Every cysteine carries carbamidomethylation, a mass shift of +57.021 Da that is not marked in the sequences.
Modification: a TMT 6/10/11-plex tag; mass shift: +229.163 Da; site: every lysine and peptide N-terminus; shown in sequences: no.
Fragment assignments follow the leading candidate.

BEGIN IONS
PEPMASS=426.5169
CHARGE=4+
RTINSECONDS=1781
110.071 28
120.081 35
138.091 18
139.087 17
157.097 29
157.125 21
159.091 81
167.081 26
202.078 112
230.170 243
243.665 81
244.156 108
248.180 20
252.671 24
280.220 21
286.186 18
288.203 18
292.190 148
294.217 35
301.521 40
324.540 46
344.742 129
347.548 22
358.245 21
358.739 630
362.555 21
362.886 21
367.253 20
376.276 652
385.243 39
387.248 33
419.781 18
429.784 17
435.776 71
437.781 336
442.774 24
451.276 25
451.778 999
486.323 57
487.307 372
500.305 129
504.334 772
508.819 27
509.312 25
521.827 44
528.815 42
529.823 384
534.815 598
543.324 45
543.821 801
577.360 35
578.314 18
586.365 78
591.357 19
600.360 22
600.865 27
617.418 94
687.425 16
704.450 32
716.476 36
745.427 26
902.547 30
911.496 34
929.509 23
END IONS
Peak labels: 376.28 (y1) | 504.33 (y2) | 252.67 (y2^2) | 617.42 (y3) | 704.45 (y4) | 294.22 (b1^2) | 716.48 (b2) | 358.74 (b2^2) | 902.55 (b3) | 451.78 (b3^2) | 500.31 (b4^2) | 543.82 (b5^2) | 600.36 (b6^2) | 486.32 (y2-H2O) | 487.31 (y2-NH3) | 244.16 (y2-NH3^2) | 687.43 (y4-NH3) | 442.77 (b3-H2O^2) | 534.82 (b5-H2O^2) | 591.36 (b6-H2O^2) | 159.09 (W immonium) | 230.17 (intact tag) | 600.87 (b6^2 iso1)
Top candidate: KEWPSIQK
Assignment confidence: very high
Modified residues: only the fixed ones; Error: -0.1 ppm; Share of listed intensity explained: 72%; Backbone bonds with an ion: 7 of 7; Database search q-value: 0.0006; Measured neutral mass: 1702.038 Da

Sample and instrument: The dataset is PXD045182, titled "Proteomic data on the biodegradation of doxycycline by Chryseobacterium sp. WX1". Source organism: Chryseobacterium sp. P567. Sample details: strain: WX1; material: cells; time: 24 h; medium: doxycycline degradation medium. The digest was prepared with trypsin. Spectra from Orbitrap Exploris 480, fragmentation method HCD.